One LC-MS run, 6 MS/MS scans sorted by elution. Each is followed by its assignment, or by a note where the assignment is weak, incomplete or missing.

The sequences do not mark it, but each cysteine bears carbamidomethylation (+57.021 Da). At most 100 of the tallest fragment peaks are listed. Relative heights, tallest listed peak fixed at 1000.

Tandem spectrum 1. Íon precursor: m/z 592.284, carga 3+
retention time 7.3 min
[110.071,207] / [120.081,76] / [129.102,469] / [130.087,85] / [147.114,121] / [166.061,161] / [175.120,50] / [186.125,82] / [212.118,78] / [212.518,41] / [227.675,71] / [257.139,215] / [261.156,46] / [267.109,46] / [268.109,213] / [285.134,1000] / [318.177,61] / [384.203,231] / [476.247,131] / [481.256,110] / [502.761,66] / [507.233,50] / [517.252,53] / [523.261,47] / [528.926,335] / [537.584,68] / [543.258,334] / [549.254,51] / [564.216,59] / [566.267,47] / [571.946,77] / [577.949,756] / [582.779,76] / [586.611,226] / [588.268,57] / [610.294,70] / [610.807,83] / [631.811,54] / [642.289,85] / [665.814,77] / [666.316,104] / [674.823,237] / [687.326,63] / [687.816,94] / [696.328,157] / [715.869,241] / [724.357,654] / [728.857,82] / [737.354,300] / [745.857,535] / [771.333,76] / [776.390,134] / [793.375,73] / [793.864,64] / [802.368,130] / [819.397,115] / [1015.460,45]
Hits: {"FHVEEEGKGK(carb)DASGNK": 0.50, "FHVEEEGK(carb)GKDASGNK": 0.35}
The fragments leave the site open.
Protein match: Phosphoglycerate kinase 1 (PGK1, P00558)
Protein's organism: Homo sapiens
Peak labels for the leading candidate: 147.114: y1, 261.156: y2, 318.177: y3, 476.247: y5, 819.397: y8, 502.761: y10++, 631.811: y12++, 696.328: y13++, 745.857: y14++, 543.258: y15+++, 285.134: b2, 384.203: b3, 642.289: b5, 771.333: b6, 507.233: b9++, 129.102: y1-H2O, 130.087: y1-NH3, 802.368: y8-NH3, 687.326: y13-H2O++, 687.816: y13-NH3++, 737.354: y14-NH3++, 257.139: a2, 586.611: prec-NH3+++, 186.125: int GK, 110.071: Imm-H, 120.081: Imm-F

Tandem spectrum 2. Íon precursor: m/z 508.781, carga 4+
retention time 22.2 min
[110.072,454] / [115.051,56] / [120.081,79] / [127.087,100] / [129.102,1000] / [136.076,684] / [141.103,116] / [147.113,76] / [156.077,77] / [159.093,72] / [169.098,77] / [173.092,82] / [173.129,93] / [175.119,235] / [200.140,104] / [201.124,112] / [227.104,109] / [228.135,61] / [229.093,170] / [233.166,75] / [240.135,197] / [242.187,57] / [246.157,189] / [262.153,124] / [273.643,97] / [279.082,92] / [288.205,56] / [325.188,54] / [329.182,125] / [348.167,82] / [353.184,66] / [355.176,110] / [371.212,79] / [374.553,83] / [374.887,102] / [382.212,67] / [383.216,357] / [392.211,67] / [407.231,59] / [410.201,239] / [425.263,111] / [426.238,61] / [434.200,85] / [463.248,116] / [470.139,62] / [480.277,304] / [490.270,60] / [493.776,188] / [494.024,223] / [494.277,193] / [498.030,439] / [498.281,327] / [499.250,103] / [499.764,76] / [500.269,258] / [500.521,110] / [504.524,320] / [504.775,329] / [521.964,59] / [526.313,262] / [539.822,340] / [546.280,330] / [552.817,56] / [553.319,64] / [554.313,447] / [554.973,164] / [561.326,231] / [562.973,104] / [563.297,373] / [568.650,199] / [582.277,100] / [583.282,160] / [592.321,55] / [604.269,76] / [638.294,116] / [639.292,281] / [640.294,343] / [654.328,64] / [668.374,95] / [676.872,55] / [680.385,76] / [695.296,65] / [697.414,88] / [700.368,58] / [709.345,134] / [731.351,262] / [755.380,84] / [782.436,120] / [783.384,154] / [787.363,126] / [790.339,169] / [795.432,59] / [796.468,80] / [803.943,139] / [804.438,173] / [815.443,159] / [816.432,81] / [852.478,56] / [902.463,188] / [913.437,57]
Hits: {"KEAPPMEKPEVVK(carb)THLR": 0.90}
Protein match: Small ribosomal subunit protein uS19 (RPS15, P62841)
Protein's organism: Homo sapiens
Peak labels: 175.119: y1, 288.205: y2, 425.263: y3, 526.313: y4, 697.414: y5, 796.468: y6, 561.326: y9++, 374.553: y9+++, 803.943: y13++, 852.478: y14++, 568.650: y14+++, 592.321: y15+++, 329.182: b3, 426.238: b4, 654.328: b6, 783.384: b7, 804.438: b14++, 680.385: y5-NH3, 552.817: y9-NH3++, 240.135: b2-H2O, 795.432: b14-H2O++, 755.380: a7, 504.524: prec-NH3++++, 110.072: Imm-H, 374.887: y9+++ 13C, 504.775: prec-NH3++++ 13C, 553.319: y9-NH3++ 13C

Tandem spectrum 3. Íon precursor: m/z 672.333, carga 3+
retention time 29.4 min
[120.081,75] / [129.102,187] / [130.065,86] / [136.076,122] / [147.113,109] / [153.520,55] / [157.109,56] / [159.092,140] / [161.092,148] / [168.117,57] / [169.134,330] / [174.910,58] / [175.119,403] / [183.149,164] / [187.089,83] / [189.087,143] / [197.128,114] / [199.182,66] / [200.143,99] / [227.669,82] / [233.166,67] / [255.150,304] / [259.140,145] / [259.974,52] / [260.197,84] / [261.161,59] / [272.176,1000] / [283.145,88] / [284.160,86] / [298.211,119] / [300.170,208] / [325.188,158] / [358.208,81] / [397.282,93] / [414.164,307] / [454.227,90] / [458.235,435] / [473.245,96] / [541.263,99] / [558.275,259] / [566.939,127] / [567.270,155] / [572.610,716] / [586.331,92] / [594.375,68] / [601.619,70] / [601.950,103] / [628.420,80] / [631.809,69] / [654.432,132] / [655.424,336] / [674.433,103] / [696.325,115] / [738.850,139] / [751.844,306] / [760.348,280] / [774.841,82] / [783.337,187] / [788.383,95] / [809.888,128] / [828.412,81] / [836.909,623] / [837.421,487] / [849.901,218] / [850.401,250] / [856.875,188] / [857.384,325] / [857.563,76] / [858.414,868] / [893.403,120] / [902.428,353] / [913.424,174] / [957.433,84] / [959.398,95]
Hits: {"WLPVQESSTDDK(carb)KPGER": 0.65}
Peak labels: 175.119: y1, 458.235: y4, 586.331: y5, 696.325: y12++, 760.348: y13++, 809.888: y14++, 858.414: y15++, 572.610: y15+++, 300.170: b2, 157.109: y1-H2O, 751.844: y13-NH3++, 849.901: y15-NH3++, 272.176: a2, 325.188: int PVQ, 454.227: int PVQE, 541.263: int PVQES, 159.092: Imm-W, 850.401: y15-NH3++ 13C

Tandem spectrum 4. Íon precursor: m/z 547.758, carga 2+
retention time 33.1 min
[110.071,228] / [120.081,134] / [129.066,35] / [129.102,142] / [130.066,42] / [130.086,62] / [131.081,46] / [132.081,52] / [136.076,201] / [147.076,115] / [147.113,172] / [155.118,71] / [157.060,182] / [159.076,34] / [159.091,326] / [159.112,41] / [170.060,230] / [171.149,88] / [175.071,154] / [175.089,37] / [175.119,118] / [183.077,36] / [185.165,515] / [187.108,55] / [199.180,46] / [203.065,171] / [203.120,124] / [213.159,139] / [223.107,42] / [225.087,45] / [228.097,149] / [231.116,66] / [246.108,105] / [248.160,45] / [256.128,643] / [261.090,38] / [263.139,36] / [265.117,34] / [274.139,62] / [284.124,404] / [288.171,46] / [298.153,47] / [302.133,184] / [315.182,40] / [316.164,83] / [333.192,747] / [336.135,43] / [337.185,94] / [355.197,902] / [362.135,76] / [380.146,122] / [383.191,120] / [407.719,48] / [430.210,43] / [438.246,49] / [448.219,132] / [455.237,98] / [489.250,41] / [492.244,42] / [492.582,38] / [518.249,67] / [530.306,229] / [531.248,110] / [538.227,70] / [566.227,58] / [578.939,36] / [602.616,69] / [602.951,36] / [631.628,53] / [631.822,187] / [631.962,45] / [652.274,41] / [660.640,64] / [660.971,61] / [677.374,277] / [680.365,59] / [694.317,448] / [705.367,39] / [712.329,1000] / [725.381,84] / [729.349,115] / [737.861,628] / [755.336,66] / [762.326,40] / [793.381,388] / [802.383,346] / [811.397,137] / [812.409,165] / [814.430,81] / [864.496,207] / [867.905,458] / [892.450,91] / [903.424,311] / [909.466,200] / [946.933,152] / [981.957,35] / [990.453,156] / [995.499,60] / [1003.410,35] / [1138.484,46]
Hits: {"SDVVYT(-h2o)DWK": 0.75, "SDVVYTD(-h2o)WK": 0.15}
The fragments leave the site open.
Protein match: Alpha-1-acid glycoprotein 1 (ORM1, P02763)
Protein's organism: Homo sapiens
Peak labels for the leading candidate: 147.113: y1, 333.192: y2, 448.219: y3, 531.248: y4, 694.317: y5, 793.381: y6, 892.450: y7, 203.065: b2, 302.133: b3, 762.326: b7, 129.102: y1-H2O, 130.086: y1-NH3, 315.182: y2-H2O, 316.164: y2-NH3, 430.210: y3-H2O, 990.453: y8-NH3, 284.124: b3-H2O, 383.191: b4-H2O, 175.071: a2, 274.139: a3, 362.135: int YT(-h2o)D, 136.076: Imm-Y, 159.091: Imm-W

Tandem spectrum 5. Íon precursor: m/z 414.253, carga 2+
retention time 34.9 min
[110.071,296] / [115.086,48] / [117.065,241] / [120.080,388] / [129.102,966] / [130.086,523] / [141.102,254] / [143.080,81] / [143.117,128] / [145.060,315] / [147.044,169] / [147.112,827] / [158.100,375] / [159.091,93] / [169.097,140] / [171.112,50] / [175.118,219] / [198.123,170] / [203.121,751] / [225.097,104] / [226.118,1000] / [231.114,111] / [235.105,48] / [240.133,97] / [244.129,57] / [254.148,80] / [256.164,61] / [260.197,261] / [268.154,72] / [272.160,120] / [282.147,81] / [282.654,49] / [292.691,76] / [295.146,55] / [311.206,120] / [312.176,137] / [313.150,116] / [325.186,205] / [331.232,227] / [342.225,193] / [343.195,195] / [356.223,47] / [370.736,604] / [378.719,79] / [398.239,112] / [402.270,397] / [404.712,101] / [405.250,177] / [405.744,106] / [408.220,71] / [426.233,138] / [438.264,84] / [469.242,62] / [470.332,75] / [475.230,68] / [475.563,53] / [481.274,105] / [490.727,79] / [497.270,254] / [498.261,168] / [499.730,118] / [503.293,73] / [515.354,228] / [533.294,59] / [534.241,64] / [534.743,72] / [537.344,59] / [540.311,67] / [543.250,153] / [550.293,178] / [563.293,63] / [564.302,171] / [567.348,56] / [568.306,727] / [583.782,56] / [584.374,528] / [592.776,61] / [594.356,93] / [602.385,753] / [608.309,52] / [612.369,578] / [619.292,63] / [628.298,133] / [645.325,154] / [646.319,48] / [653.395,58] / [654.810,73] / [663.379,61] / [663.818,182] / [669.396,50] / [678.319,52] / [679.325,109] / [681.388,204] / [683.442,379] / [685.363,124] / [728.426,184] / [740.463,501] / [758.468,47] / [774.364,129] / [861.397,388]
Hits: {"SGVS(-h2o)LAALK": 0.90}
Peak labels: 147.112: y1, 260.197: y2, 331.232: y3, 402.270: y4, 515.354: y5, 584.374: y6, 292.691: y6++, 683.442: y7, 342.225: y7++, 740.463: y8, 370.736: y8++, 145.060: b2, 244.129: b3, 313.150: b4, 426.233: b5, 497.270: b6, 568.306: b7, 681.388: b8, 129.102: y1-H2O, 130.086: y1-NH3, 567.348: y6-NH3, 226.118: b3-H2O, 408.220: b5-H2O, 550.293: b7-H2O, 663.379: b8-H2O, 117.065: a2, 398.239: a5, 540.311: a7, 653.395: a8, 405.250: prec-H2O++, 115.086: int AA-CO, 141.102: int VS(-h2o)-CO, 143.080: int AA, 169.097: int VS(-h2o), 254.148: int S(-h2o)LA, 256.164: int LAA, 325.186: int S(-h2o)LAA

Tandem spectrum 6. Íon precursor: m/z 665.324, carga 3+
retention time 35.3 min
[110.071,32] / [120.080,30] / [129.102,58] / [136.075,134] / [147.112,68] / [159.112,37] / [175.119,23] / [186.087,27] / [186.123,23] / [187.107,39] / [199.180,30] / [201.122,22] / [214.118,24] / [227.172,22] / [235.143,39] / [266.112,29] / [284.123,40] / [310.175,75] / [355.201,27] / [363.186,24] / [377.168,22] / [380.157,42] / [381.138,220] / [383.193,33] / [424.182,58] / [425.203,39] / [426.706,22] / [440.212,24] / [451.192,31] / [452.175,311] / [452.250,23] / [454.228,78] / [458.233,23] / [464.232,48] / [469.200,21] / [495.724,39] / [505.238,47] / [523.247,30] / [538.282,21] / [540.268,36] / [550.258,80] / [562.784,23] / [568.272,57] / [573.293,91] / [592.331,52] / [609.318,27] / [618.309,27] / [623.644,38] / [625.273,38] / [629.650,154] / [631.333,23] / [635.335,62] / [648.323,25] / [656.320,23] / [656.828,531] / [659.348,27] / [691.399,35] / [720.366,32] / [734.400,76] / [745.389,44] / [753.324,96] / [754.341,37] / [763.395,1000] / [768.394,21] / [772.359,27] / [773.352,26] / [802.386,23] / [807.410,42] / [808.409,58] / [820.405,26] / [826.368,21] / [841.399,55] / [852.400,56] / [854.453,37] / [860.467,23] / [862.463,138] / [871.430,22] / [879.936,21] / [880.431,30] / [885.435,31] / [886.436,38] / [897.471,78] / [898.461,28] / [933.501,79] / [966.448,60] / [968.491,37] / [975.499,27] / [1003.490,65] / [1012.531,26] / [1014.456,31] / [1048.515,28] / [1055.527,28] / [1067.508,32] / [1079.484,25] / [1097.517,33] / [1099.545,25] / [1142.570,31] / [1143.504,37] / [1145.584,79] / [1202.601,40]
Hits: {"SWHDVQVSSAYVK(carb)TSEK": 0.90}
Protein match: Tumor protein D54 (TPD52L2, O43399)
Protein's organism: Homo sapiens
Peak labels: 147.112: y1, 363.186: y3, 464.232: y4, 635.335: y5, 734.400: y6, 897.471: y7, 968.491: y8, 1055.527: y9, 1142.570: y10, 625.273: b5, 753.324: b6, 377.168: b6++, 852.400: b7, 426.706: b7++, 1097.517: b10, 129.102: y1-H2O, 618.309: y5-NH3, 880.431: y7-NH3, 562.784: y10-H2O++, 1079.484: b10-H2O, 110.071: Imm-H, 136.075: Imm-Y

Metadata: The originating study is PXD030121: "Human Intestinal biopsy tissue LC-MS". The sample comes from Homo sapiens. Proteomic analysis of colon biopsy tissue from ulcerative colitis patients, comparing responders and non-responders to infliximab, and severe versus mild disease without infliximab history. The aim is to identify candidate drug targets and predictors of non-response to infliximab. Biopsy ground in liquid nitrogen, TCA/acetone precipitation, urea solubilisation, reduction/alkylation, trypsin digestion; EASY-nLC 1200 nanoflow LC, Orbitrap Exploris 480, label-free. Experimental condition: material: colon biopsy tissue; clinical group: severe ulcerative colitis; treatment: none (no infliximab history). The digest was prepared with trypsin. MS/MS on Orbitrap Exploris 480, fragmentation by HCD.